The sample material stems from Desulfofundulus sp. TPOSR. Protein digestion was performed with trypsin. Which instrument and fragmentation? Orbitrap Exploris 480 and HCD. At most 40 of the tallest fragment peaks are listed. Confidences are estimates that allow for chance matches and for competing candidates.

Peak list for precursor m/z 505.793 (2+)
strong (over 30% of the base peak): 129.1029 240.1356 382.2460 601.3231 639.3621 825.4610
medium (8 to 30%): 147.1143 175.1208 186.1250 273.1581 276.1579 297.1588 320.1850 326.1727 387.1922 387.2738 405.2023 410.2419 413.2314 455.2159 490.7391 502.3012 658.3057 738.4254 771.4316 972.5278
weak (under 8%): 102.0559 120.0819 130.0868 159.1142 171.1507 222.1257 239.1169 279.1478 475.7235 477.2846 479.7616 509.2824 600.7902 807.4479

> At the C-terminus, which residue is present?
R = arginine.

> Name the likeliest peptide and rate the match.
GKSVHDLVR
Posterior probability: 99%

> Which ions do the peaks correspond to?
825.4610 [y7] | 639.3621 [y5] | 738.4254 [y6] | 186.1250 [b2] | 320.1850 [y5++] | 413.2314 [y7++] | 502.3012 [y4] | 175.1208 [y1] | 387.2738 [y3] | 273.1581 [b3] | 477.2846 [y8++] | 807.4479 [y7-H2O] | 509.2824 [b5]

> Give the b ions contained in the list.
b2, b3 and b5.

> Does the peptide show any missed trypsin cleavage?
The number of missed sites is 1: after K2.

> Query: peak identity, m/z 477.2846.
The signal at m/z 477.2846 corresponds to y8++, namely the last 8 residues (KSVHDLVR), charge 2+.

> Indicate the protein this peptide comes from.
Stage IV sporulation protein A (spoIVA, A0A6N7INS4, Desulfofundulus thermobenzoicus), residues 446 to 454; number of other genes with the same peptide: 1.